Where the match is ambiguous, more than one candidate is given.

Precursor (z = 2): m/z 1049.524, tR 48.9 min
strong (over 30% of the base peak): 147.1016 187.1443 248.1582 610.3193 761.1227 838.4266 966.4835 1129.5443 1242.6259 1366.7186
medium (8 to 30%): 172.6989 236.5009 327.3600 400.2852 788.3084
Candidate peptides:
* TLGNNQDIIYQDLGTFGTK [0.90]
Modified residues: none
Monoisotopic mass: 2097.0378 Da
Share of listed intensity explained: 56%
Backbone bonds with an ion: 6 of 18
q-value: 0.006
Observed mass: 2097.033 Da
Fragment assignments:
- 248.1582: y2
- 610.3193: y6
- 838.4266: y8
- 966.4835: y9
- 1129.5443: y10
- 1242.6259: y11
- 187.1443: a2

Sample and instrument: Enzyme: trypsin. Tandem mass spectra were obtained on Q Exactive HF by means of HCD fragmentation.